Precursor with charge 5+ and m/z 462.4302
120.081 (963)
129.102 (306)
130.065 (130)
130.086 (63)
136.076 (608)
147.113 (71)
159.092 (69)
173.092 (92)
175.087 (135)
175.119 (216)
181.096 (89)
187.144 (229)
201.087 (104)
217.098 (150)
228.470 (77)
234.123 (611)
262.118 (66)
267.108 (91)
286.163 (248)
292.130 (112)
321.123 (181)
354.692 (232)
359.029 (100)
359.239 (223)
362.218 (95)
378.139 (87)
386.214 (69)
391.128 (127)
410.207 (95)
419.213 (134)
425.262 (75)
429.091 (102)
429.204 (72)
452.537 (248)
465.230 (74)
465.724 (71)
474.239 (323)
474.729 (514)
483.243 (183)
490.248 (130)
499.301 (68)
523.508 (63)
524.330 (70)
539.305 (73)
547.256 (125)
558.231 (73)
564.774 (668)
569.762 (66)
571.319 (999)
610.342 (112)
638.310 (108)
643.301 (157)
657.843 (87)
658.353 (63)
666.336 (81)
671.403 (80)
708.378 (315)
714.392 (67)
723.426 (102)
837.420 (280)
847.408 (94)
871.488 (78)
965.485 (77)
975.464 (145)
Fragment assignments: {"y1": 147.113, "y10^2+": 666.336, "y11^3+": 490.248, "y1-H2O": 129.102, "y1-NH3": 130.086, "y13-NH3^2+": 847.408, "F immonium": 120.081, "W immonium": 159.092}
Top hit: FAHGNAELHEWEERRDALK, probability 60%
Observed mass: 2307.115 Da

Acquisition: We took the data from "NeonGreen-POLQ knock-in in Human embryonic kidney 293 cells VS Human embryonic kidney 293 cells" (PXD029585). The biological source of the sample is Homo sapiens. Nuclear extracts (5 mg) immunoprecipitated with mNeonGreen-Trap magnetic agarose beads, on-bead trypsin/LysC digestion, C18 StageTip desalting; label-free nanoLC-MS/MS on Orbitrap Exploris 480. Sample conditions: strain: HEK-293T; material: nuclear extract; extract: mNeonGreen-Trap immunoprecipitation. The peptides come from proteins digested with trypsin. Note that the data were acquired on Orbitrap Exploris 480 with HCD fragmentation.